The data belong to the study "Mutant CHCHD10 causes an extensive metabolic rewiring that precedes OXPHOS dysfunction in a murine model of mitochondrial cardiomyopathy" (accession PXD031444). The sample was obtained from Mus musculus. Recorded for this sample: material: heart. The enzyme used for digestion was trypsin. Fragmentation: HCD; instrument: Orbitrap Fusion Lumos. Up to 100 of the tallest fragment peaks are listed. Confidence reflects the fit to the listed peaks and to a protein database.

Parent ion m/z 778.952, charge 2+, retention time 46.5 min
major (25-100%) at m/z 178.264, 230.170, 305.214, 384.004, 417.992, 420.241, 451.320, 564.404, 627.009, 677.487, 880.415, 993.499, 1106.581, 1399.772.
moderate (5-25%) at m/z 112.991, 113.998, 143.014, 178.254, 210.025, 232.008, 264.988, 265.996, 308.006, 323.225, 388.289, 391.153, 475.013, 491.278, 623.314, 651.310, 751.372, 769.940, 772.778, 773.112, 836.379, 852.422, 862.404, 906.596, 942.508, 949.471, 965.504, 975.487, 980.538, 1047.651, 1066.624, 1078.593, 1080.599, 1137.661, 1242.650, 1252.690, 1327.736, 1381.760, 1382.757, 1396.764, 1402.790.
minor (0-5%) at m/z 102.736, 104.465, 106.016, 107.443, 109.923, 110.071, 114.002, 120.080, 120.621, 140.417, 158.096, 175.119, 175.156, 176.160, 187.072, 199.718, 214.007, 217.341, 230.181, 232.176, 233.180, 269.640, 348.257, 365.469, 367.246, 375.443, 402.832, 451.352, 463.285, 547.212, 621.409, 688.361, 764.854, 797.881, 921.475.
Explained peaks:
- 451.320: y1
- 880.415: b5
- 993.499: b6
- 420.241: b1
- 1106.581: b7
- 564.404: y2
- 305.214: cleaved tag
- 677.487: y3
- 651.310: b3
- 975.487: b6-H2O
- 1137.661: y7
- 862.404: b5-H2O
- 491.278: b2
- 965.504: a6
- 1078.593: a7
- 1066.624: y6
- 623.314: a3
- 906.596: y5
- 852.422: a5
- 769.940: p-H2O(2+)
- 463.285: a2
First choice: (tmtpro)-DAC(cam)QTLLK(tmtpro), probability 99%
PTMs: a TMTpro tag on the N-terminus, carbamidomethylation on C3 and a TMTpro tag on K8
Chemical formula: C55[13C]14H119N13[15N]4O20S
Bond coverage: 6 of 7
Organism: Mus musculus